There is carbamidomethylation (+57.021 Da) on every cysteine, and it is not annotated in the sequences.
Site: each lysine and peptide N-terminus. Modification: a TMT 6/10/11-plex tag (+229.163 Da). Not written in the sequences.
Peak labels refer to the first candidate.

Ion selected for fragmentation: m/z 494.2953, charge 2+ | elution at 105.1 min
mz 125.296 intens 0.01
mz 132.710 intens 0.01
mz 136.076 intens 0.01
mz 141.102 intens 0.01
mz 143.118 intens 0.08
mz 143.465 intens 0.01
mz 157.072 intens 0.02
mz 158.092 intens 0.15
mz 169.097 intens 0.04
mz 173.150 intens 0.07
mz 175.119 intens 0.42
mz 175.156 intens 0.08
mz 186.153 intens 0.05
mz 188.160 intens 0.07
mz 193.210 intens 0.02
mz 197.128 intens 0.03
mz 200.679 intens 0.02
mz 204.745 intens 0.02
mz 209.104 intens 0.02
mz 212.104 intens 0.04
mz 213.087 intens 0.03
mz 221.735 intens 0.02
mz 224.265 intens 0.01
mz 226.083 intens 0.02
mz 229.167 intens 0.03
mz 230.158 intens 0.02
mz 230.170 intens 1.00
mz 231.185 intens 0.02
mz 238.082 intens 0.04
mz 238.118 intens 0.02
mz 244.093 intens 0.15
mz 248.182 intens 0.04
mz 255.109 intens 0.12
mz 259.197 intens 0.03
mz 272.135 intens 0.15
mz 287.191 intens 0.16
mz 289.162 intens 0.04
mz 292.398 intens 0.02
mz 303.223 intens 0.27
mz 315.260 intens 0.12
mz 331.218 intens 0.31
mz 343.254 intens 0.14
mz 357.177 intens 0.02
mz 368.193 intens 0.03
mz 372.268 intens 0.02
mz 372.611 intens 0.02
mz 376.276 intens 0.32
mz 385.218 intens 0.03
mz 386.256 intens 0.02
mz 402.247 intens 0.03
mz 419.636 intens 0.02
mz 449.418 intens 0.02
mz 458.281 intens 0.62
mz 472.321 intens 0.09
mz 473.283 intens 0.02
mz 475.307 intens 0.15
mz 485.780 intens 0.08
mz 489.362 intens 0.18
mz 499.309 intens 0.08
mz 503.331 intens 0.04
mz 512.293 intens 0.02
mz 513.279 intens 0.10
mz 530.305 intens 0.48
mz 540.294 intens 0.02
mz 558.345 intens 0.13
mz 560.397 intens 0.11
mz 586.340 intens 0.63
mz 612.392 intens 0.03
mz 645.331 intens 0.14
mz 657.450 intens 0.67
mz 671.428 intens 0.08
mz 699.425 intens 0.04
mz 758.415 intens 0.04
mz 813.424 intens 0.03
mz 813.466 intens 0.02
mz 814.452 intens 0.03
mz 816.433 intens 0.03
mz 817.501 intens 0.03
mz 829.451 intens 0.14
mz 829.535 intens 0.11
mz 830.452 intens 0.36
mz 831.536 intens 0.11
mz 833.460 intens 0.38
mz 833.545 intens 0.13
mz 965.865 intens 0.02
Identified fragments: 175.119 y1, 289.162 y2, 402.247 y3, 473.283 y4, 530.305 y5, 645.331 y6, 343.254 b1, 458.281 b2, 586.340 b4, 699.425 b5, 813.466 b6, 158.092 y1-NH3, 272.135 y2-NH3, 385.218 y3-NH3, 513.279 y5-NH3, 315.260 a1, 558.345 a4, 671.428 a5, 485.780 prec-NH3(2+), 244.093 int DGA, 357.177 int DGAL, 230.170 tag ion
First choice: LDGALNR
Probability correct: 80%
Competing matches: LDGAINR (confidence 10%)
The I/L forms fit the peaks equally well.
Precursor neutral mass: 986.576 Da

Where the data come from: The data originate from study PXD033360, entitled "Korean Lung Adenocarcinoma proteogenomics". Organism: Homo sapiens. enzyme=trypsin. Setup: Q Exactive, HCD.